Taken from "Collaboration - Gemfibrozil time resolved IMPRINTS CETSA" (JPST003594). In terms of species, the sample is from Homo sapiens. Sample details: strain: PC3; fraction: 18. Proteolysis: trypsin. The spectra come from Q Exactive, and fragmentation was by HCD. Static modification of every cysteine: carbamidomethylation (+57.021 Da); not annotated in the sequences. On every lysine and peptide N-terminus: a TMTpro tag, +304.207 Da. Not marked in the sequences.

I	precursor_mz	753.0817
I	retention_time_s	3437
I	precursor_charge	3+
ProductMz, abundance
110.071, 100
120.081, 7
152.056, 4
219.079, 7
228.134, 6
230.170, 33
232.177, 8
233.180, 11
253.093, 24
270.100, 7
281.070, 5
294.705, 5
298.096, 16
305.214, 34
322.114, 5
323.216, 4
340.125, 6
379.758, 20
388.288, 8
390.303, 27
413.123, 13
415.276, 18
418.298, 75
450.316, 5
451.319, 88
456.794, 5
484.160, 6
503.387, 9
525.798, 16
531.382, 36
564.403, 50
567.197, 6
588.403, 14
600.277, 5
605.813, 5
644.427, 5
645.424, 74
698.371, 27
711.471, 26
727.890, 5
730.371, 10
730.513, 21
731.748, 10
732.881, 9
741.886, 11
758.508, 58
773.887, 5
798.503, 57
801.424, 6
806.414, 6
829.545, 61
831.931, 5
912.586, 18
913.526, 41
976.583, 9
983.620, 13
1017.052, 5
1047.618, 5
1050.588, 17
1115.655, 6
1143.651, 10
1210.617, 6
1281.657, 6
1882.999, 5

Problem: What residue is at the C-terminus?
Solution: K, lysine.

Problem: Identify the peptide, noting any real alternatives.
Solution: LIGGLAM(ox)ACHDSFLK
Confidence: very strong
Also possible: none found

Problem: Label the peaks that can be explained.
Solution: 110.071 immonium H | 120.081 immonium F | 219.079 internal AM(ox) | 228.134 internal IGG | 253.093 internal HD | 270.100 internal CH-CO | 298.096 internal CH | 305.214 tag ion | 322.114 internal HDS-H2O | 340.125 internal HDS | 390.303 a1 | 413.123 internal CHD | 418.298 b1 | 451.319 y1 | 484.160 internal ACHD | 503.387 a2 | 525.798 y6^2 | 531.382 b2 | 564.403 y2 | 588.403 b3 | 605.813 y7^2 | 645.424 b4 | 711.471 y3 | 730.371 b11^2 | 730.513 a5 | 731.748 precursor-CH4SO^3 | 758.508 b5 | 773.887 b12^2 | 798.503 y4 | 829.545 b6 | 912.586 b7-CH4SO | 913.526 y5 | 976.583 b7 | 983.620 b8-CH4SO | 1047.618 b8 | 1050.588 y6 | 1143.651 b9-CH4SO | 1210.617 y7 | 1281.657 y8

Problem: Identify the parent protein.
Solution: Protein S100-A11 (S100A11, P31949), residues 83 to 97.

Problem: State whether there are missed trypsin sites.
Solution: None were missed.